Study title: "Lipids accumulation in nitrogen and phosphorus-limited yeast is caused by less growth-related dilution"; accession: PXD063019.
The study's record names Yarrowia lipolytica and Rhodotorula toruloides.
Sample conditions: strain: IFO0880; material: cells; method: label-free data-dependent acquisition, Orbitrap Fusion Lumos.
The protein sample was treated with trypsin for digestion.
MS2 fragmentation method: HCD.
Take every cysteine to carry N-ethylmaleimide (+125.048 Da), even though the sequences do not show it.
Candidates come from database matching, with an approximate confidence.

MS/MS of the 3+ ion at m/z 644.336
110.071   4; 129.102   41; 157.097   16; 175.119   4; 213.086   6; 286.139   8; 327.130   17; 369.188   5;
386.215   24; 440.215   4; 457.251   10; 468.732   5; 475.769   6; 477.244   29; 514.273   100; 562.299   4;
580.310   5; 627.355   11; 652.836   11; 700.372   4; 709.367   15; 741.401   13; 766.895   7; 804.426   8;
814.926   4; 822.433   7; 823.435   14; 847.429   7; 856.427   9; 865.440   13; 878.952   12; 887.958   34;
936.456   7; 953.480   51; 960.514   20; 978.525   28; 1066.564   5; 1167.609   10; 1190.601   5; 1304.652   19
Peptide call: GVELDIHTIPDNLGAPNR [99%]
Modifications: none
Calculated mass: 1929.9908 Da
Bond coverage: 13 of 17
Precursor neutral mass: 1929.986 Da
Identified fragments:
- 514.27: y5
- 953.48: y9
- 129.10: a2
- 887.96: y16^2
- 477.24: y9^2
- 978.53: b9
- 386.22: y3
- 960.51: b9-H2O
- 1304.65: b12
- 327.13: internal PDN
- 157.10: b2
- 709.37: b13^2
- 823.44: y15^2
- 741.40: y7
- 865.44: b8
- 878.95: b17^2
- 627.36: y6
- 1167.61: y11
- 457.25: y4
- 856.43: y8
- 286.14: b3
- 936.46: y9-NH3
- 847.43: b8-H2O
- 766.90: y14^2
- 213.09: internal PD
- 468.73: y9-NH3^2
- 1066.56: y10
- 1190.60: b11
- 369.19: y3-NH3
- 814.93: y15-NH3^2
- 440.22: internal IPDN
- 175.12: y1
- 110.07: imm(H)